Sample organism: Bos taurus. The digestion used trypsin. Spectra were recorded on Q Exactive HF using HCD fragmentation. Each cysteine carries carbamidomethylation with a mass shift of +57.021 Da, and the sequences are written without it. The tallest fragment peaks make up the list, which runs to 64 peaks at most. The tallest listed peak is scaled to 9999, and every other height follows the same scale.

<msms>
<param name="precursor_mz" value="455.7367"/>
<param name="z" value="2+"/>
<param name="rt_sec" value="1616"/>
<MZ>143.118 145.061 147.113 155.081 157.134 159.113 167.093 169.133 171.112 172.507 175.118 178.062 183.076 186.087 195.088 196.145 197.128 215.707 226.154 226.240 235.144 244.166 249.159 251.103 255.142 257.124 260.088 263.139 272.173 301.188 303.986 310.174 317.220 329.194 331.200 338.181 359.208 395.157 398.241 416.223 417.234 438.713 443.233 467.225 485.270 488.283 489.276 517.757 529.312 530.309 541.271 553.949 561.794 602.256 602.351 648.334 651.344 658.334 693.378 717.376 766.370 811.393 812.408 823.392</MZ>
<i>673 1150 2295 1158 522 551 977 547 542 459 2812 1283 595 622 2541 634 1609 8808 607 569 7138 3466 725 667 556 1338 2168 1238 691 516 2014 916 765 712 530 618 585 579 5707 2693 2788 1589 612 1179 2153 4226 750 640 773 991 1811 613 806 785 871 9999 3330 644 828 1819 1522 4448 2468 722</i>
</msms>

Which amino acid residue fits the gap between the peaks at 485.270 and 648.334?
Measured gap 163.064 versus residue mass 163.063: a match to tyrosine (Y).

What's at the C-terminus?
Lysine [K].

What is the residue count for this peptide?
8 residues in total.

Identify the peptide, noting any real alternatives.
VYYSPGPK (confident, 99%)

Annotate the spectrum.
147.113 = y1; 226.154 = y2-18; 235.144 = a2; 244.166 = y2; 263.139 = b2; 301.188 = y3; 398.241 = y4; 485.270 = y5; 648.334 = y6; 811.393 = y7
Likely also present: SGDYALER/2 at m/z 455.72, with 145.061 = b2; 175.118 = y1; 260.088 = b3; 488.283 = y4; 651.344 = y5; 766.370 = y6; 823.392 = y7